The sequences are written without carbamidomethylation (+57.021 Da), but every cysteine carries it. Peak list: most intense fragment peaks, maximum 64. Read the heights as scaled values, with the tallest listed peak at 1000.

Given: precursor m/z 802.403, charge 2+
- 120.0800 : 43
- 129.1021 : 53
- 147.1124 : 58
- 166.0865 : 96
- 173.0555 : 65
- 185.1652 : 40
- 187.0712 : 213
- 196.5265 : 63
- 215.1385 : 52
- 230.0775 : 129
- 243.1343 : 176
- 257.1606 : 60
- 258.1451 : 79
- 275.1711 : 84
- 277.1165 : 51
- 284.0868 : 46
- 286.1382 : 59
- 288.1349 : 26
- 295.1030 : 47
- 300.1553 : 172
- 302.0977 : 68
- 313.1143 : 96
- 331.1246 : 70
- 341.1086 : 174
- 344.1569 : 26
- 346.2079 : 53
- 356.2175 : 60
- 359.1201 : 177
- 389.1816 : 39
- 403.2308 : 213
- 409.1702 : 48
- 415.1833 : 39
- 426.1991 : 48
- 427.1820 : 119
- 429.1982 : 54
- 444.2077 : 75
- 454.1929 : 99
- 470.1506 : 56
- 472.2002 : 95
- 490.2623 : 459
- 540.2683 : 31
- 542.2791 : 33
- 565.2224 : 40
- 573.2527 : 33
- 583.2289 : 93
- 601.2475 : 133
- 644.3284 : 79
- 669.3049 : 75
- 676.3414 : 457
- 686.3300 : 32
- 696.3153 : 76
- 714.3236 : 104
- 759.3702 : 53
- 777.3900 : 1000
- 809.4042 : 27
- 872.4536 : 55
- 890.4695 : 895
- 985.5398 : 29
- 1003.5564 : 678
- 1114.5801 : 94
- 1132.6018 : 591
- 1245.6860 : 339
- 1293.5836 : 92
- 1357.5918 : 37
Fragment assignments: 129.1021 is y1-H2O; 147.1124 is y1; 173.0555 is b2; 187.0712 is internal GE; 215.1385 is internal LT; 230.0775 is b3; 243.1343 is internal EL; 257.1606 is y2-H2O; 258.1451 is y2-NH3; 275.1711 is y2; 284.0868 is internal DGE-H2O; 288.1349 is internal TW; 300.1553 is internal GEL; 302.0977 is internal DGE; 331.1246 is a4; 341.1086 is b4-H2O; 344.1569 is internal SGAQ; 346.2079 is y3; 356.2175 is internal LEL; 359.1201 is b4; 403.2308 is y4; 415.1833 is internal DGEL; 429.1982 is internal GELE; 444.2077 is a5; 454.1929 is b5-H2O; 472.2002 is b5; 490.2623 is y5; 573.2527 is a6; 583.2289 is b6-H2O; 601.2475 is b6; 676.3414 is y6; 696.3153 is b7-H2O; 714.3236 is b7; 759.3702 is y7-H2O; 777.3900 is y7; 809.4042 is b8-H2O; 872.4536 is y8-H2O; 890.4695 is y8; 985.5398 is y9-H2O; 1003.5564 is y9; 1114.5801 is y10-H2O; 1132.6018 is y10; 1245.6860 is y11
Peptide call: GDGELELLTWSGAQK - high, 99%
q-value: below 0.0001; Species: Sordaria macrospora; Residues whose order the peaks leave open: G1-D2

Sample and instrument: The sample comes from Sordaria macrospora. Experimental condition: strain: R19027 (wild type); genotype: wild type; genome: PRJNA391581; material: mycelium; time: 7 days; medium: BMM liquid medium; method: trypsin digestion, pH 8. The protease here was trypsin.